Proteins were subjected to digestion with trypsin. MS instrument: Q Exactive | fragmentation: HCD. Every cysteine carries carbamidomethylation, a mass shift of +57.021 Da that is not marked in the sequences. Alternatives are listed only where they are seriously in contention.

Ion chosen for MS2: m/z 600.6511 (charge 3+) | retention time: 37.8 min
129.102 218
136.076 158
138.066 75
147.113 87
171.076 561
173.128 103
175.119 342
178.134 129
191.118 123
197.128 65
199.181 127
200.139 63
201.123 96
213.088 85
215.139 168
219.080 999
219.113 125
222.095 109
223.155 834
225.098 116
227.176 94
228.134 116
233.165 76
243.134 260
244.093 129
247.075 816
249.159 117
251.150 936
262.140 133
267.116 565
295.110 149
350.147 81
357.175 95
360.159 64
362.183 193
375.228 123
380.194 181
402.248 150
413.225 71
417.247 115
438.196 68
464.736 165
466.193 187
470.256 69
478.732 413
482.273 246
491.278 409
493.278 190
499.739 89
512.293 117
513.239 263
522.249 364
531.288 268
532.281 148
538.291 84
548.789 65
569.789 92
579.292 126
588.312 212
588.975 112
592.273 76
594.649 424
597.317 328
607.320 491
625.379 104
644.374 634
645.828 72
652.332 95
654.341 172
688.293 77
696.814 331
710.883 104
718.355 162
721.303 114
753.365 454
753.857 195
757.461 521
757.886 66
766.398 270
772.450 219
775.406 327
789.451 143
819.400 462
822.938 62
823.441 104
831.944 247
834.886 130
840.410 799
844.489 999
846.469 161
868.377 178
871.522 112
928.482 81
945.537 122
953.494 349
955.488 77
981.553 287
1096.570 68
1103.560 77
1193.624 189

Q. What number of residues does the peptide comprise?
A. Number of residues: 15.

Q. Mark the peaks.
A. 173.128 (int. SI-CO) | 175.119 (y1) | 199.181 (int. II-CO) | 200.139 (int. IN-CO) | 201.123 (int. SI) | 213.088 (int. PD) | 215.139 (int. LE-CO) | 223.155 (a2) | 225.098 (int. HS) | 227.176 (int. II) | 228.134 (int. IN) | 243.134 (int. LE) | 244.093 (int. EN) | 251.150 (b2) | 350.147 (int. PDH) | 357.175 (int. EIN) | 362.183 (b3-H2O) | 380.194 (b3) | 402.248 (y3) | 478.732 (b8(2+)) | 482.273 (y8-H2O(2+)) | 491.278 (y8(2+)) | 493.278 (b4) | 513.239 (b9-H2O(2+)) | 522.249 (b9(2+)) | 531.288 (y4) | 548.789 (y9(2+)) | 569.789 (b10-H2O(2+)) | 588.312 (y10-H2O(2+)) | 594.649 (precursor-H2O(3+)) | 597.317 (y10(2+)) | 607.320 (b5) | 644.374 (y5) | 645.828 (y11-NH3(2+)) | 654.341 (y11(2+)) | 710.883 (y12(2+)) | 757.461 (y6) | 766.398 (y13-H2O(2+)) | 775.406 (y13(2+)) | 819.400 (b7) | 822.938 (y14-H2O(2+)) | 823.441 (y14-H2O(2+)+i) | 831.944 (y14(2+)) | 844.489 (y7) | 981.553 (y8) | 1096.570 (y9) | 1193.624 (y10)

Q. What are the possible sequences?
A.
  HLEINPDHSIIENLR	very high, 99%

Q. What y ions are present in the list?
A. y1, y3, y4, y5, y6, y7, y8, y9, y10, y11, y12, y13 and y14.